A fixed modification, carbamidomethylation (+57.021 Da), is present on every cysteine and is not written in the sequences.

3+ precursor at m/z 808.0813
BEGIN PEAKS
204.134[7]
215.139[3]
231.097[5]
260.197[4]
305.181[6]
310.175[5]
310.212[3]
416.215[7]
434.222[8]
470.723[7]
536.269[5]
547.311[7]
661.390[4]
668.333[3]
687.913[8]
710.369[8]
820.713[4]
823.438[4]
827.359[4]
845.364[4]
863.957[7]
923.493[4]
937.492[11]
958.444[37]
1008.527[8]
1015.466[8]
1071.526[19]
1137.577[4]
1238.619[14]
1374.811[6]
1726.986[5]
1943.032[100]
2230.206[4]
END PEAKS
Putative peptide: no peptide assigned

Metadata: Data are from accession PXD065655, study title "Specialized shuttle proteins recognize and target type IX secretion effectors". Organism: Flavobacterium johnsoniae. Sample details: strain: CJ1827 (streptomycin-resistant derivative of ATCC 17061); material: cell lysate; medium: Casitone Yeast Extract (CYE); extract: anti-GFP co-immunoprecipitation after DSSO cross-linking. Digestion protease: trypsin. Instrument of acquisition: Q Exactive Plus. Multiply charged fragments may be listed at their singly charged m/z, since the data were charge-deconvoluted.